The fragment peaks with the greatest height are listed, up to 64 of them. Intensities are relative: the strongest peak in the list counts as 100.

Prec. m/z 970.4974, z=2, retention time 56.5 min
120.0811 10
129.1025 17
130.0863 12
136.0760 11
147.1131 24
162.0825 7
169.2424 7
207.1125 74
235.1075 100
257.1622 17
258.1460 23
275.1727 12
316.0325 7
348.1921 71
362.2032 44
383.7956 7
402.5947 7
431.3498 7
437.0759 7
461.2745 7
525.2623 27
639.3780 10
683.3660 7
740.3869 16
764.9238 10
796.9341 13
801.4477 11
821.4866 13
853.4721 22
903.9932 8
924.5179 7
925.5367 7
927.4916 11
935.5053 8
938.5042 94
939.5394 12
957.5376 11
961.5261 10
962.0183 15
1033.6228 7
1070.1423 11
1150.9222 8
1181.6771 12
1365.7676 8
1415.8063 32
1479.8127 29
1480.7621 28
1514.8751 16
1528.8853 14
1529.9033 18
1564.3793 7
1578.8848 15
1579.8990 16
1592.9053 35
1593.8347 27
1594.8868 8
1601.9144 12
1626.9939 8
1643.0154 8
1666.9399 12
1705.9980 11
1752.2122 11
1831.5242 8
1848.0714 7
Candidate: SFILDFM(+15.99)LRYLYSQK, 0.99
PTMs: oxidation on M7
Chemical formula: C92H138N20O24S
Monoisotopic mass: 1938.9914 Da
Error: -5.7 ppm
Explained intensity: 47%
Bond coverage: 7 of 14
From protein: Atlastin-3 (ATL3, Q6DD88)
Residues: 74-88
Organism: Homo sapiens
Neutral mass: 1938.980 Da
Stretches of unproven order: S1-F2, D5-L11
Fragment matches:
147.1131,y1
275.1727,y2
362.2032,y3
525.2623,y4
235.1075,b2
348.1921,b3
461.2745,b4
129.1025,y1-H2O
130.0863,y1-NH3
257.1622,y2-H2O
258.1460,y2-NH3
207.1125,a2
938.5042,parent-CH4SO 2+
120.0811,immonium F
136.0760,immonium Y

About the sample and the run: Sample origin: Homo sapiens. The protease used was trypsin. The fragmentation method was HCD.